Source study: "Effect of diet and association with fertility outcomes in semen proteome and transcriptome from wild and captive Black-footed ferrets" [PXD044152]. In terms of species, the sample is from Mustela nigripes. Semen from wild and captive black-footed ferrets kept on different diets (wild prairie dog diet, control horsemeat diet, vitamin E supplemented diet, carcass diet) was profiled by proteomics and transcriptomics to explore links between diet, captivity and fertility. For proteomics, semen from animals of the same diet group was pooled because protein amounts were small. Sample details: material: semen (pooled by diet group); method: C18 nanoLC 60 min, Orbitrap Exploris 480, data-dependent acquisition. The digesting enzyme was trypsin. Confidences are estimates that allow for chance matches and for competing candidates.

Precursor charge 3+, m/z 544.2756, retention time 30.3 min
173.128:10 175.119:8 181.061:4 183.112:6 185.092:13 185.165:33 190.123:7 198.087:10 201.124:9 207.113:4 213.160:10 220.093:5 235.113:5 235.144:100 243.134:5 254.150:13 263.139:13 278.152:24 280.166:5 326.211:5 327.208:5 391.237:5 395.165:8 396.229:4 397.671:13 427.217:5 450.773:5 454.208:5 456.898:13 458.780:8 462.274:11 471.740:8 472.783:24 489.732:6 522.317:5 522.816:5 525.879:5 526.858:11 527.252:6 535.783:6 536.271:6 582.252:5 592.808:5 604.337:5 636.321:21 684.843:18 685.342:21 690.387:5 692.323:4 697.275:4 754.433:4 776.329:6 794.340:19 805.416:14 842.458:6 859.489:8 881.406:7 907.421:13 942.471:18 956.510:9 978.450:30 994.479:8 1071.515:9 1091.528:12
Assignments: y2 +MK (278.152), y3 +L (391.237), y4 +A (462.274), y6 +DI (690.387), y7 +N(+0.98) (805.416), y8 +H (942.471), y8++ (471.740), y9 +E (1071.515), y10++ +L (592.808), y11++ +S (636.321), y12++ +P (684.843), y12+++ (456.898), b2 +YV (263.139), y9-H2O++ (527.252), a2 (235.144), internal-PSLE (427.217), y12++ iso1 (685.342)
Proposed sequence: YVPSLEHN(+0.98)DIALMK
Confidence: 99%
Close rivals: -
Modified residues: deamidation on N8 | Monoisotopic mass: 1629.8072 Da | Share of listed intensity explained: 42% | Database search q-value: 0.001 | Observed mass: 1629.805 Da | Order not fixed by the main ion series: Y1-V2, D9-I10, M13-K14